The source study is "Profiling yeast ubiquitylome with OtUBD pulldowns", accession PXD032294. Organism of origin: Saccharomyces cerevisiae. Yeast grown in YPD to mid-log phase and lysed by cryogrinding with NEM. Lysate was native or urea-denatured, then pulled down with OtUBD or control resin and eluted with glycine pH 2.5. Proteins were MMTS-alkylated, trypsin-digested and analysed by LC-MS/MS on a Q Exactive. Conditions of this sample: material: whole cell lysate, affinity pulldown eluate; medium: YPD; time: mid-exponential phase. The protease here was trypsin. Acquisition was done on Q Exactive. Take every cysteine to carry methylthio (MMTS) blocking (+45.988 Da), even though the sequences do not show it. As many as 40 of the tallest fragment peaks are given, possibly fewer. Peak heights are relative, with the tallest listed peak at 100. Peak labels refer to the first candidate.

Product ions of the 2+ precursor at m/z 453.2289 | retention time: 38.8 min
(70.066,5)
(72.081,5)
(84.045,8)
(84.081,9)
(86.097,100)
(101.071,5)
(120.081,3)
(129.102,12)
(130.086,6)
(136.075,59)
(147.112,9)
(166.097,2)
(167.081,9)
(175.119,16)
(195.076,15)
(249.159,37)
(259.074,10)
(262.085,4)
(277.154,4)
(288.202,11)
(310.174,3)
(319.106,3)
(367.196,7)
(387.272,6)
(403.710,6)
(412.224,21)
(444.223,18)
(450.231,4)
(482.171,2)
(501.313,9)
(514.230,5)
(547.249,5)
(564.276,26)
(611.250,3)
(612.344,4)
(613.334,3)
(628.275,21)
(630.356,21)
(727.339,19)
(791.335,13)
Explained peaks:
86.10	L/I immonium
630.36	y5+
444.22	parent-H2O++
175.12	y1+
288.20	y2+
259.07	b2-NH3+
501.31	y4+
84.05	E-H2O immonium
387.27	y3+
72.08	V immonium
101.07	a1+
612.34	y5-H2O+
613.33	y5-NH3+
Candidates:
  QM(+15.99)ENVLR [confident, 99%]
Modifications: oxidation on M2; Theoretical neutral mass: 904.4437 Da; Intensity explained: 41%; Cleavages seen: 5 of 6; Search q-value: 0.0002; Observed mass: 904.443 Da